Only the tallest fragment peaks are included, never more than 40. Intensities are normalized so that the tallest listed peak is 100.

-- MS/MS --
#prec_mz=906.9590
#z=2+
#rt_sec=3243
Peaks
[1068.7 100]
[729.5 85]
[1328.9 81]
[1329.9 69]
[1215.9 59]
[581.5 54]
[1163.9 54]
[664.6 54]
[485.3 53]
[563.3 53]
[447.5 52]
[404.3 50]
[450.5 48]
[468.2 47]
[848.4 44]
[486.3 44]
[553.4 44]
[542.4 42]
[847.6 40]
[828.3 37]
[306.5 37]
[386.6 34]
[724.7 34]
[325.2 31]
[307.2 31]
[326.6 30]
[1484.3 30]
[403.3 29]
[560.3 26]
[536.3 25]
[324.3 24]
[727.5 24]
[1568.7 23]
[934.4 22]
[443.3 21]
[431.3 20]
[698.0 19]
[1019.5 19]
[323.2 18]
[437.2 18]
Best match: NITGVLM[Oxidation]TDSDFVSAVK
Est. probability: 90%
Competing matches: nothing close
Mods: oxidation on M7
Theoretical neutral mass: 1811.8975 Da
Precursor error: +3.3 ppm
Matched intensity: 36%
Bonds covered: 6 of 16
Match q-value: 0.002
Cleavage: one end was not made by the enzyme
Residues whose order the peaks leave open: N1-G4, T8-D11, F12-V13, S14-K17
Assigned peaks: y10 1068.7, y12 1328.9, y12 iso1 1329.9, y11 1215.9, b6-NH3 581.5, b11 1163.9, b5 485.3, y4 404.3, b4 386.6, b7-H2O 727.5

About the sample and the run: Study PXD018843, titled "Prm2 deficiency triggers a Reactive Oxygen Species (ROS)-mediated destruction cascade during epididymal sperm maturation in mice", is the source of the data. organism=Mus musculus. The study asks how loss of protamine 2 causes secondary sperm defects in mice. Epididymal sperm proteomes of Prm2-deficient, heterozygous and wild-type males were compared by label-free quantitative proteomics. Protease for the digest: trypsin. MS/MS on LTQ Orbitrap Elite, fragmentation by CID. Fragment m/z values are accurate only to about 0.5.